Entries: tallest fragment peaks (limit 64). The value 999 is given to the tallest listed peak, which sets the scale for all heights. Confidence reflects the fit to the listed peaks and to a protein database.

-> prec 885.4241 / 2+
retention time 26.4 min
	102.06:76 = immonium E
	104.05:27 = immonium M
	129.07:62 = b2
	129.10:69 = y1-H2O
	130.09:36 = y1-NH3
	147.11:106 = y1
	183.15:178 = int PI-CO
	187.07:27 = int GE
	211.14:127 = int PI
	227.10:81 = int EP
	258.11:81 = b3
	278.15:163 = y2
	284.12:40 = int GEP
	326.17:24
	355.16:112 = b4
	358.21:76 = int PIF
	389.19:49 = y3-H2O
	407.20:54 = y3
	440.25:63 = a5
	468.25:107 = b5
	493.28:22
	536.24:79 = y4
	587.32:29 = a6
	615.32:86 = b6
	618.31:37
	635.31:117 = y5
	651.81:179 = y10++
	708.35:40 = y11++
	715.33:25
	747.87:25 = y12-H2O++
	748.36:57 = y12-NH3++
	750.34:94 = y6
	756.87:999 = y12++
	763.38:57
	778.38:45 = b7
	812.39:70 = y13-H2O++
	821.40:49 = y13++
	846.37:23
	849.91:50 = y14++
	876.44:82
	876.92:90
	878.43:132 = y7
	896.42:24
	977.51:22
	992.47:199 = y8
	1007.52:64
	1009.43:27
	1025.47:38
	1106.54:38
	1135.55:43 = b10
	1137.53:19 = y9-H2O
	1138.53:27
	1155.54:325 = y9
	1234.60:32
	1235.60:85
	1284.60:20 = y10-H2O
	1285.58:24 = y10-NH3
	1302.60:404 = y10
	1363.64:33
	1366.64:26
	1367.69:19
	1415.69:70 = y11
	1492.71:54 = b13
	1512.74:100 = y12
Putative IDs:
1. AGEPIFYNKDVEEMK	0.99
Monoisotopic mass: 1768.8342 Da
Backbone bonds with an ion: 14 of 14
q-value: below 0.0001
Protein match: Na(+)-translocating NADH-quinone reductase subunit A (nqrA, F0RB65)
Species: Cellulophaga lytica
Stretches of unproven order: none

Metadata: The study covers Cellulophaga lytica and Pseudosulfitobacter pseudonitzschiae. Experimental condition: material: cells from agar colonies; medium: RMAR agar (1.2% agar). Peptides were produced with trypsin as the protease. Instrument: Orbitrap Exploris 480; fragmentation: HCD.